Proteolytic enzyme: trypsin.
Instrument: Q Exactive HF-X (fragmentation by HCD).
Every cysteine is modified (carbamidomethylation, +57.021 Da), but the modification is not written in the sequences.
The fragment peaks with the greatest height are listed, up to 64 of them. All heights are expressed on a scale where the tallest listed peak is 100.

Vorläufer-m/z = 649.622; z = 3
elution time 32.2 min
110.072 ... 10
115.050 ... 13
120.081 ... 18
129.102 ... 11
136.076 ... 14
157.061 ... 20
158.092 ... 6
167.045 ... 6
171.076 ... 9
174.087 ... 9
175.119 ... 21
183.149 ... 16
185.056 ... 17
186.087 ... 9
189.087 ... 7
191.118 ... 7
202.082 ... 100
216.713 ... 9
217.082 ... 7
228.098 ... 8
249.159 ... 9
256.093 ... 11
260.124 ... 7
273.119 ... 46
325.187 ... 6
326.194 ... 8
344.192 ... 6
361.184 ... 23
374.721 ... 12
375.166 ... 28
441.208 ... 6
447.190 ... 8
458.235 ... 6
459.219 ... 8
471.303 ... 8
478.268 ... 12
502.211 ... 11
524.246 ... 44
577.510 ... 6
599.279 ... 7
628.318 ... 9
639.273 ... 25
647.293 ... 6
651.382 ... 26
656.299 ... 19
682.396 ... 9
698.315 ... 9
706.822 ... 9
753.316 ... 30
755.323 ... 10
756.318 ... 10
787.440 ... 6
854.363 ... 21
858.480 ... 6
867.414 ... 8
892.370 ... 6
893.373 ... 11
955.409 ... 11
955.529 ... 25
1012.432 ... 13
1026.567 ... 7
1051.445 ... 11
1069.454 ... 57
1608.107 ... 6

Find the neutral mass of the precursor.
1945.844 Da = 3 × (m/z − 1.00728).

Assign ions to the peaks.
202.082: b2, 1069.454: y10, 273.119: b3, 524.246: y4, 753.316: y6, 639.273: y5, 361.184: y3, 854.363: y7, 175.119: y1, 656.299: y11^2, 120.081: immonium F, 185.056: b2-NH3, 136.076: immonium Y, 1012.432: y9, 115.050: internal GG, 256.093: b3-NH3, 1051.445: y10-H2O, 955.409: y8, 706.822: y12^2, 186.087: internal NA, 174.087: a2, 698.315: y12-NH3^2, 459.219: internal DTK[+114.0429], 260.124: internal GTT, 217.082: internal DT, 189.087: internal DT-CO, 158.092: y1-NH3, 647.293: y11-H2O^2, 344.192: internal TK[+114.0429], 458.235: internal TK[+114.0429]GG, 441.208: internal DTK[+114.0429]-H2O

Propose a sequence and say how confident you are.
SNAFDTK[+114.0429]GGTTNDYGER 0.99